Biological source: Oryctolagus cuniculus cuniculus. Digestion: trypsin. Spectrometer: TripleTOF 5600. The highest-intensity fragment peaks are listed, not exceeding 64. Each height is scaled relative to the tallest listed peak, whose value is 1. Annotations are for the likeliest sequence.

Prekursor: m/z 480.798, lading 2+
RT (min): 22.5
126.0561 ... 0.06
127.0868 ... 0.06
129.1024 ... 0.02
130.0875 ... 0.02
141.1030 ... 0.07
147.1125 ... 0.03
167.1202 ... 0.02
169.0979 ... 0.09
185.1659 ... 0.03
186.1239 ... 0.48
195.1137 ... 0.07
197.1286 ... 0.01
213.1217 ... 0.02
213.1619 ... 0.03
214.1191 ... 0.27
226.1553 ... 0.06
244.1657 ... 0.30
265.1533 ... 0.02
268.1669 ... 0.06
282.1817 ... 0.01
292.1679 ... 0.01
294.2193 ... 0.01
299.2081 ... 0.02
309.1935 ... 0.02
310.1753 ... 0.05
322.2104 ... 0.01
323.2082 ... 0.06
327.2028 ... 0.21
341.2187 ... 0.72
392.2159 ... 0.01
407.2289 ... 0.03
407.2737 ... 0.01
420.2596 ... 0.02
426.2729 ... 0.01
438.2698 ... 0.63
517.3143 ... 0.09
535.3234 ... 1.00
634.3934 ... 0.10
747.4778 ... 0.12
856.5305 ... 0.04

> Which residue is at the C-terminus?
Residue: lysine (K).

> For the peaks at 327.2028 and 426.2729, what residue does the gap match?
The gap equals 99.0701 and corresponds to valine (V), which has a residue mass of 99.0684.

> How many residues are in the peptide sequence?
Residue count: 9.

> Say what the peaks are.
y5 = 535.3234, y3 = 341.2187, y4 = 438.2698, a2 = 186.1239, y2 = 244.1657, b2 = 214.1191, b3 = 327.2028, y7 = 747.4778, y6 = 634.3934, internal-PP = 195.1137, y3-H2O = 323.2082, y5^2 = 268.1669, y2-H2O = 226.1553, b3-NH3 = 310.1753, internal-VL-CO = 185.1659, internal-VL = 213.1619, y1 = 147.1125, y4-H2O = 420.2596, y1-H2O = 129.1024, b3-H2O = 309.1935, y1-NH3 = 130.0875, a3 = 299.2081, b4 = 426.2729, internal-PPP = 292.1679, internal-VP = 197.1286

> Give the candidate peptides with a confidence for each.
- NVLVPPPPK [almost certain, 99%]